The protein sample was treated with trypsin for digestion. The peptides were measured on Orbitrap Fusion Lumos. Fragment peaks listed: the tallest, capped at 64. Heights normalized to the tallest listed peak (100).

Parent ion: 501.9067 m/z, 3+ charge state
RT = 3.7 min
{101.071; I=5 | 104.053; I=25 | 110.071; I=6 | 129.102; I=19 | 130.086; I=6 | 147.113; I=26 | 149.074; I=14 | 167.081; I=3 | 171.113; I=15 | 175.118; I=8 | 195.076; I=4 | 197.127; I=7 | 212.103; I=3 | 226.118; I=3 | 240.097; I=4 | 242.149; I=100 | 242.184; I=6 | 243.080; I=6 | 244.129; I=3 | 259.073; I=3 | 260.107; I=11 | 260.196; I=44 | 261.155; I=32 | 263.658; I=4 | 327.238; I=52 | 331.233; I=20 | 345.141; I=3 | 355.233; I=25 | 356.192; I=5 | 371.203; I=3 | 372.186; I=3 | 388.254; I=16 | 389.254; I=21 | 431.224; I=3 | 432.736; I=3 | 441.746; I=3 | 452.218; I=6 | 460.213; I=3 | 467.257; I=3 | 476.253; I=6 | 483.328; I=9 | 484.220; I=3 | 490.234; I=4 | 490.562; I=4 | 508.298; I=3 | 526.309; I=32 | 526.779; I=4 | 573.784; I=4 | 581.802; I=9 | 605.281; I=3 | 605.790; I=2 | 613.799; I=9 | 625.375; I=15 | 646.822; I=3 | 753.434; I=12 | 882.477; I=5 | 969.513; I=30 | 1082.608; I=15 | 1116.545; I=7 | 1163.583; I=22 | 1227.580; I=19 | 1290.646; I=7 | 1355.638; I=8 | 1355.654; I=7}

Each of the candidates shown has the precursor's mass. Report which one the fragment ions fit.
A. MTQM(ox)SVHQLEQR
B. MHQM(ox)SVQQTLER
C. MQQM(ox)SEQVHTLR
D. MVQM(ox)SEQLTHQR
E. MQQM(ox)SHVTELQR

C, namely MQQM(ox)SEQVHTLR. b and y ions with a match: 1 for A, 1 for B, 11 for C, 1 for D and 6 for E.

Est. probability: 0.99
Fragment annotation: imm(Q) = 101.07, imm(M) = 104.05, imm(H) = 110.07, y1 = 175.12, b2-NH3 = 243.08, b2 = 260.11, y4++ = 263.66, internal SEQ = 345.14, y3 = 389.25, y7-H2O++ = 432.74, y7++ = 441.75, y8-H2O++ = 476.25, y4-H2O = 508.30, y4 = 526.31, y10-H2O++ = 613.80, y5 = 625.38, y6 = 753.43, y7 = 882.48, y8 = 969.51, y9 = 1116.55, y10-NH3 = 1227.58, y11-NH3 = 1355.64